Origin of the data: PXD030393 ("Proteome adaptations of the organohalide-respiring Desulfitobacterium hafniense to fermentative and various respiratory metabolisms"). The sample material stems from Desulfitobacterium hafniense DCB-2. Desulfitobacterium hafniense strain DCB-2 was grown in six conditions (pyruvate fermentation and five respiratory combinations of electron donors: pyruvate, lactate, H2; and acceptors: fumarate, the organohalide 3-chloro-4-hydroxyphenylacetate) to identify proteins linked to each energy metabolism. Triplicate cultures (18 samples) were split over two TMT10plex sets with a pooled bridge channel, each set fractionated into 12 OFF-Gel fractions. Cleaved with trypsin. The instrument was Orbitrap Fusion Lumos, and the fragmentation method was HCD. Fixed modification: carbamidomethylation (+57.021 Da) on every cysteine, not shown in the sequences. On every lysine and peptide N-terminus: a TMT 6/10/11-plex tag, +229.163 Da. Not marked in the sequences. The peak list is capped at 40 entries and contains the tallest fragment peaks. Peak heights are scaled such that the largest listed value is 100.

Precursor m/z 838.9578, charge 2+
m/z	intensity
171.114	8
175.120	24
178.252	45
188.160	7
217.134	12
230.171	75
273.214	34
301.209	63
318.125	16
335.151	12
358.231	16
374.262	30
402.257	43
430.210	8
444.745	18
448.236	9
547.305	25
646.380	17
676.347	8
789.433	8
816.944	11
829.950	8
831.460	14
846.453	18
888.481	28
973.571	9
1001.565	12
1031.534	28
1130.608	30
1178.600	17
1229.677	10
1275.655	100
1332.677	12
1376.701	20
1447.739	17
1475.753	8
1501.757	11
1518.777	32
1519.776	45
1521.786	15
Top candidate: ATPFGQGLEVICR
Confidence: 99%
Calculated mass: 1675.8919 Da; Precursor mass error: +5.5 ppm; Matched intensity: 73%; Bond coverage: 11 of 12; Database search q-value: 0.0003; Taxon: Desulfitobacterium hafniense; Measured neutral mass: 1675.901 Da
Fragment assignments: 1275.655 [y11] | 230.171 [intact tag] | 301.209 [b1] | 402.257 [b2] | 273.214 [a1] | 374.262 [a2] | 1130.608 [b9] | 888.481 [b7] | 1031.534 [y9] | 547.305 [y4] | 175.120 [y1] | 1376.701 [y12] | 846.453 [y7] | 646.380 [b4] | 1178.600 [y10] | 318.125 [y2-NH3] | 831.460 [b6] | 335.151 [y2] | 1001.565 [b8] | 1229.677 [b10] | 448.236 [y3] | 973.571 [a8] | 829.950 [p-H2O++] | 789.433 [y6] | 171.114 [internal GL] | 430.210 [internal PFGQ] | 676.347 [y5]